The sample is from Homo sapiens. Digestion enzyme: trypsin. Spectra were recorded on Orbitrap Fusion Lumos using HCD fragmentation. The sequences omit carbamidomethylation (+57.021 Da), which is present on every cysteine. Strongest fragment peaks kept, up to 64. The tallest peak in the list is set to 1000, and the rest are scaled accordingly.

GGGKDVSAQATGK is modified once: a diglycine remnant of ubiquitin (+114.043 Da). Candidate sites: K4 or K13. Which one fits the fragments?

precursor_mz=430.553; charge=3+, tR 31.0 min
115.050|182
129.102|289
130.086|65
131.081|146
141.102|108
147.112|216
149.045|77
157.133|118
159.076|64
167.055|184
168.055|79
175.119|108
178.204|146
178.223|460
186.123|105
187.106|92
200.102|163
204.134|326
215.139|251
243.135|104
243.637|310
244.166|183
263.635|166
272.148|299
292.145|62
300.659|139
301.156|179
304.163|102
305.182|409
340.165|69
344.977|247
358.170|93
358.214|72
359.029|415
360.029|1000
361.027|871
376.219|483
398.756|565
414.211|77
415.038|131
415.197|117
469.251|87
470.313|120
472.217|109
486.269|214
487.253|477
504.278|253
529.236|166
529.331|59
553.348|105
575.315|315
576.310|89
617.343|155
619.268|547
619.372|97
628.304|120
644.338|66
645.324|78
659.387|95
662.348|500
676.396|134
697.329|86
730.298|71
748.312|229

So it is K4: GGGK[+114.0429]DVSAQATGK. Placement on K4 fits y3 at 305.182, y4 at 376.219 and y7 at 662.348; placement on K13 does not.

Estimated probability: 0.99
Fragment ions:
b2	115.050
y1-18	129.102
y1-17	130.086
y1	147.112
y2-18	186.123
y2-17	187.106
y2	204.134
y5-18(2+)	243.637
y3	305.182
b7(2+)	358.170
y4	376.219
b4	414.211
int(GK[+114.0429]D)	415.197
int(GGK[+114.0429]D)	472.217
y5-18	486.269
y5-17	487.253
y5	504.278
b5	529.236
y6	575.315
b6	628.304
y7-18	644.338
y7-17	645.324
y7	662.348
b7-18	697.329